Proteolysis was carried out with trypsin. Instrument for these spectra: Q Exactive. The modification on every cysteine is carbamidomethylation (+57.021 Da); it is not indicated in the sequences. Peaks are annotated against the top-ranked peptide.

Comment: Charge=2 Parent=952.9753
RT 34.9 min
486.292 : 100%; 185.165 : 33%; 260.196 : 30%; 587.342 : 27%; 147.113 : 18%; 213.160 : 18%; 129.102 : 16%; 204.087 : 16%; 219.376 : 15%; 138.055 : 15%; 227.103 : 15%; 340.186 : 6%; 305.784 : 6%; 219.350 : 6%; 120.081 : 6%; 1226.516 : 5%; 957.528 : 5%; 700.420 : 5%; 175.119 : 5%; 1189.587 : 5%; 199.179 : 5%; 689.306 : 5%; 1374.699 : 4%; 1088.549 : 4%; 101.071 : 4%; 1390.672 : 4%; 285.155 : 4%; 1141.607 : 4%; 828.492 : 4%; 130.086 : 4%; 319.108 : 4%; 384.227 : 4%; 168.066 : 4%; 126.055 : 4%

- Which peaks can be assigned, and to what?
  [(147.113, "y1"), (260.196, "y2"), (486.292, "y4"), (587.342, "y5"), (700.420, "y6"), (828.492, "y7"), (957.528, "y8"), (1088.549, "y9"), (1374.699, "y12"), (213.160, "b2"), (384.227, "b4"), (129.102, "y1-18"), (130.086, "y1-17"), (185.165, "a2"), (227.103, "int(PE)"), (285.155, "int(IGN)"), (319.108, "int(GNM[+15.9949])"), (340.186, "int(PEL)"), (101.071, "immonium Q")]

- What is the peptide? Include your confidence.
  {"VIGNM[+15.9949]GQTMEQLTPELK": "high, 95%"}

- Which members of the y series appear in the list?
  y1, y2, y4, y5, y6, y7, y8, y9 and y12.

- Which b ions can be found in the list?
  b2 and b4.